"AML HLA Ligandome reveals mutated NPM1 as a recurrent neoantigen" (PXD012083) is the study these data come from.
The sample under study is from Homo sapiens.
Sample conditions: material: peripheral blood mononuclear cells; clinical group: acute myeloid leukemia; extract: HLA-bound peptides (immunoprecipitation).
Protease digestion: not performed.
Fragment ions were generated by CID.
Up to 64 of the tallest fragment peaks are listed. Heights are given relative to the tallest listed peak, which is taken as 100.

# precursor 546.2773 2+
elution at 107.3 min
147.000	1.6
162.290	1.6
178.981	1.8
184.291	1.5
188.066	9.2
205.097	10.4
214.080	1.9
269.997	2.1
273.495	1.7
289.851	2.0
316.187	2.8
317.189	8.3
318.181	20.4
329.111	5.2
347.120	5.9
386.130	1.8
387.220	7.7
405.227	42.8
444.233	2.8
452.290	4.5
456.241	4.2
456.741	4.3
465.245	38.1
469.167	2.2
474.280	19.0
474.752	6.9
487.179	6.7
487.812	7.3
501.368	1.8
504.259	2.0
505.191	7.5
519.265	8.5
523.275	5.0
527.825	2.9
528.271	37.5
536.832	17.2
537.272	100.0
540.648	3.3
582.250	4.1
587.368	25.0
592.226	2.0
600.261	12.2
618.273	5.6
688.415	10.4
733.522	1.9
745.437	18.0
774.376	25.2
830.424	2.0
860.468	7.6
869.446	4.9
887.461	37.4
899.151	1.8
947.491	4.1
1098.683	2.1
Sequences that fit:
* GSSDGTIRLW	high
Elemental formula: C47H74N14O16; Mass error: -0.6 ppm; Share of listed intensity explained: 64%; Protein's organism: Homo sapiens; Neutral mass: 1090.540 Da
What each peak is: 205.097 y1, 214.080 b3-H2O, 318.181 y2, 329.111 b4-H2O, 347.120 b4, 386.130 b5-H2O, 444.233 b9++, 465.245 y8-H2O++, 474.280 y3, 487.179 b6-H2O, 505.191 b6, 537.272 prec-H2O++, 587.368 y4, 600.261 b7-H2O, 618.273 b7, 688.415 y5, 745.437 y6, 774.376 b8, 860.468 y7, 869.446 b9-H2O, 887.461 b9, 947.491 y8